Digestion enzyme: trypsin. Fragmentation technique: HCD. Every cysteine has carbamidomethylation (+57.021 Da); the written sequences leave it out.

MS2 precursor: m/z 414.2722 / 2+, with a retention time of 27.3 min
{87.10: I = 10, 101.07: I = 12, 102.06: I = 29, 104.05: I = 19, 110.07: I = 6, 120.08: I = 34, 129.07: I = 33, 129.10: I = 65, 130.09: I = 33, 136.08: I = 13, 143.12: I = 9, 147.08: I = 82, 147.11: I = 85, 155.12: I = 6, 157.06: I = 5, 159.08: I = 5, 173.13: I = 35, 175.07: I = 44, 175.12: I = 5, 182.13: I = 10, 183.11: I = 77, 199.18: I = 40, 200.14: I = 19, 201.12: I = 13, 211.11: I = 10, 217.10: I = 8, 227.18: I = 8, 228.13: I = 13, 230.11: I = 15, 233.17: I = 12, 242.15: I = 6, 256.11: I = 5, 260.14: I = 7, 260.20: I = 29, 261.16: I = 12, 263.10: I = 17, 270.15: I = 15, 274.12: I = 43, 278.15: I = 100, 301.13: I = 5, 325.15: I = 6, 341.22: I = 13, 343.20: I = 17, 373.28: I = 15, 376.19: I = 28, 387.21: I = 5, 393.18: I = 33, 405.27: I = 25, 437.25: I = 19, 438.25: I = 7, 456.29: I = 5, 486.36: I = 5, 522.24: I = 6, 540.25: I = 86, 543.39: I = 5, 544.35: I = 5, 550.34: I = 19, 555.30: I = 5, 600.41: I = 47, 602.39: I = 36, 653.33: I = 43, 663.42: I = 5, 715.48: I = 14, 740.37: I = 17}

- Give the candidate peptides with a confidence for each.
  QVGGLLLK (confidence 99%)

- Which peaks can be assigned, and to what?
  y1+ at 147.11, y2+ at 260.20, y3+ at 373.28, y4+ at 486.36, y5+ at 543.39, y6+ at 600.41, b2+ at 228.13, y1-H2O+ at 129.10, y1-NH3+ at 130.09, b2-NH3+ at 211.11, b4-NH3+ at 325.15, b5-H2O+ at 437.25, b6-H2O+ at 550.34, b7-H2O+ at 663.42, a1+ at 101.07, a2+ at 200.14, precursor-H2O++ at 405.27, internal-GGLL at 341.22
Probable co-eluting peptide: SSIFDMK, charge 2, m/z 414.20; its peaks: b2+ at 175.07, y2+ at 278.15, y3+ at 393.18, y4+ at 540.25, y5+ at 653.33, y6+ at 740.37